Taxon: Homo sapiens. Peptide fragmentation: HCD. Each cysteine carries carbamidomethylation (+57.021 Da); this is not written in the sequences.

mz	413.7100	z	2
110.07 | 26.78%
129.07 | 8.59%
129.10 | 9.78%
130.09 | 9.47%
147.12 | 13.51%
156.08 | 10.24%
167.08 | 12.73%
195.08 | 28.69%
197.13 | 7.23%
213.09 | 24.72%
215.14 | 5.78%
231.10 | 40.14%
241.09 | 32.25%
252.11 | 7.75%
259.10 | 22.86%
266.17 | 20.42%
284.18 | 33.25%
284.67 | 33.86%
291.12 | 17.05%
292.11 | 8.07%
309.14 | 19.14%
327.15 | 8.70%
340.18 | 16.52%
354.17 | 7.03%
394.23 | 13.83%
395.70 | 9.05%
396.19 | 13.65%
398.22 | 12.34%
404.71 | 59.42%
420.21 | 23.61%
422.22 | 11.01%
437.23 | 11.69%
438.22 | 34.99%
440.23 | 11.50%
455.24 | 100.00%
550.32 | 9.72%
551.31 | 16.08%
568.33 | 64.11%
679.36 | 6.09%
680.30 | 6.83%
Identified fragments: 147.12 y1 +K; 284.18 y2 +H; 398.22 y3 +N; 455.24 y4 +G; 568.33 y5 +L; 284.67 y5++; 259.10 b2 +EE; 129.10 y1-H2O; 130.09 y1-NH3; 266.17 y2-H2O; 437.23 y4-H2O; 438.22 y4-NH3; 551.31 y5-NH3; 679.36 y6-H2O; 340.18 y6-H2O++; 241.09 b2-H2O; 354.17 b3-H2O; 231.10 a2; 404.71 prec-H2O++; 252.11 internal NH; 309.14 internal GNH; 422.22 internal LGNH; 110.07 imm(H)
Candidate peptides:
- EELGNHK - 99%
Mods: none | Precursor error: +8.9 ppm | Intensity explained: 73% | Species: Homo sapiens | Neutral mass: 825.405 Da | Order taken from the database: none